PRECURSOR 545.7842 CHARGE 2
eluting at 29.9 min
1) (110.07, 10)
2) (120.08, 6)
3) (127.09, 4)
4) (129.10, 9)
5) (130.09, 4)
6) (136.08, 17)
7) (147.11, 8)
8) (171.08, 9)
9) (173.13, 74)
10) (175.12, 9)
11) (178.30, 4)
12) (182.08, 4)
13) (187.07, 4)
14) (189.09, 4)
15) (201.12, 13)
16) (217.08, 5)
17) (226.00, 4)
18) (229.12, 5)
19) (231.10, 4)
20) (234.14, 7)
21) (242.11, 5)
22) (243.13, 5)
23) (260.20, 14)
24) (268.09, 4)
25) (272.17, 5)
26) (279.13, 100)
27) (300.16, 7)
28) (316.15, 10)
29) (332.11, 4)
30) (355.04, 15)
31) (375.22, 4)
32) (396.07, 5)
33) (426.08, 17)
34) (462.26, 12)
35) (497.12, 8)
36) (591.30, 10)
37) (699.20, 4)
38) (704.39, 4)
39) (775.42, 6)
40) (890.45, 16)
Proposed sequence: SIDAIESDLK
Est. probability: 0.99
Molecular formula: C46H79N11O19 | Theoretical neutral mass: 1089.5554 Da | Precursor error: -1.4 ppm | Intensity explained: 42% | Backbone bonds with an ion: 8 of 9 | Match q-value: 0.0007
Peak assignments: 129.10 [y1-H2O], 130.09 [y1-NH3], 147.11 [y1], 173.13 [a2], 201.12 [b2], 260.20 [y2], 300.16 [internal IDA], 316.15 [b3], 332.11 [internal ESD], 375.22 [y3], 462.26 [y4], 591.30 [y5], 704.39 [y6], 775.42 [y7], 890.45 [y8]

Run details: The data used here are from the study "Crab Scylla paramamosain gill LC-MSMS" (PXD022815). Organism: Scylla paramamosain. Proteins were cut into peptides with trypsin. Setup: Orbitrap Fusion Lumos, HCD.